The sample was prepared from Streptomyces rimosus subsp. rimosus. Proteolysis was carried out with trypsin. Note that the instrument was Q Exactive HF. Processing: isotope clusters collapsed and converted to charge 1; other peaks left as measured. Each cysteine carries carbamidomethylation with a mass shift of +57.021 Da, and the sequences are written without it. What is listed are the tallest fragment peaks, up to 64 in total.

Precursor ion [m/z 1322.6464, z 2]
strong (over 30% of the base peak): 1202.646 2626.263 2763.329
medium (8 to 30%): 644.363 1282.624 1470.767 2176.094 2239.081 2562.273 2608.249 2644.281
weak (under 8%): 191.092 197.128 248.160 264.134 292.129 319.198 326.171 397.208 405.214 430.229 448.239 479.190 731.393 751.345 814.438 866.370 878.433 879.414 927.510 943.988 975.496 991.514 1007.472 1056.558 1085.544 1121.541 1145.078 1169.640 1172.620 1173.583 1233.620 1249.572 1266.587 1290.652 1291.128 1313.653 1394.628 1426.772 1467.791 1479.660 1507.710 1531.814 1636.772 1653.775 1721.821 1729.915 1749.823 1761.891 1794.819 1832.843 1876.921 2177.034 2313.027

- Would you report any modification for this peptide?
  The answer is yes: oxidation on M16.

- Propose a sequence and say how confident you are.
  QYLPEHDTEGLQIEIM(ox)SPVEATK
Confidence: almost certain, 99%

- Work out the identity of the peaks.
  248.160 → y2
264.134 → a2
292.129 → b2
319.198 → y3
326.171 → int(PVE)
397.208 → int(PVEA)
405.214 → b3
430.229 → y4-H2O
448.239 → y4
479.190 → int(PEHD)
644.363 → y6
731.393 → y7
751.345 → b6-NH3
866.370 → b7-NH3
878.433 → y8
927.510 → y9-CH4SO
991.514 → y9
1056.558 → y10-CH4SO
1169.640 → y11-CH4SO
1290.652 → precursor-CH4SO++
1313.653 → precursor-H2O++
1394.628 → b12-NH3
1507.710 → b13-NH3
1531.814 → y14
1653.775 → b14
1749.823 → b15-NH3
1761.891 → y16
1876.921 → y17
2644.281 → precursor

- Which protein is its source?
  Isocitrate dehydrogenase [NADP] (icd2, A0ABY3ZAJ5), residues 502 to 524.

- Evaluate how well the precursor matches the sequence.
  Error +1.7 ppm vs. calculated m/z 1322.6442.

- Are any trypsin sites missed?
  The peptide contains none.